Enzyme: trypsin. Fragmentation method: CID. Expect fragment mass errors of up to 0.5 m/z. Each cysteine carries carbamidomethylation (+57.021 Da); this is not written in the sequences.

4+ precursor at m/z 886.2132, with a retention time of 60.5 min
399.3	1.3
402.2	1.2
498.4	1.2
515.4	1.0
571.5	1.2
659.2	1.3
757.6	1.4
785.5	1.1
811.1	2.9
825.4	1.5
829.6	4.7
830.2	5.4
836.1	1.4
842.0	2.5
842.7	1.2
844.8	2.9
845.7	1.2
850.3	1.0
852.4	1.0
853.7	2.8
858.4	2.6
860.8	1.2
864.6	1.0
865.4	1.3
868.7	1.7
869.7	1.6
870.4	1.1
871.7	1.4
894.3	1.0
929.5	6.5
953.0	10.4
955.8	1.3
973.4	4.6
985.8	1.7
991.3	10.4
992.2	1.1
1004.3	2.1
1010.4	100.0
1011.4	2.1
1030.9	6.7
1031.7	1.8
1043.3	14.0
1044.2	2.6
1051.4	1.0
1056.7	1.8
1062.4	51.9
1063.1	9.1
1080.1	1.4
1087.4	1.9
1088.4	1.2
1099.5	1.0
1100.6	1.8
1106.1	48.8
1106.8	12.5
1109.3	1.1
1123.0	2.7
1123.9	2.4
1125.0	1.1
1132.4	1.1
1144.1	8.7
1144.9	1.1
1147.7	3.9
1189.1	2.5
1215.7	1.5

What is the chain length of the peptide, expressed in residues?
34 residues.

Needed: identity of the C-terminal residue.
Arginine, symbol R.

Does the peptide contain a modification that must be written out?
Nope.

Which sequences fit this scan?
INMGVGDAVQNAKAIDSAVEELTFIAGQKPVVTR (confidence 0.99)

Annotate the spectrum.
1062.4  y(31)^3+
1106.1  y(32)^3+
1043.3  y(30)^3+
991.3  b(29)^3+ or y(28)^3+
953.0  y(27)^3+
1144.1  y(33)^3+
1030.9  y(19)^2+
929.5  y(17)^2+
973.4  y(18)^2+
1123.0  y(21)^2+

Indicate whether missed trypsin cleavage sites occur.
1: after K13.

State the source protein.
Large ribosomal subunit protein uL5 (rplE, P12877), residues 36 to 69.

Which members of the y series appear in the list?
y17, y18, y19, y21, y27, y30, y31, y32 and y33.

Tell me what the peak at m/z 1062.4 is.
The ion y(31)^3+ accounts for m/z 1062.4: the last 31 residues (GVGDAVQNAKAIDSAVEELTFIAGQKPVVTR), charge 3+.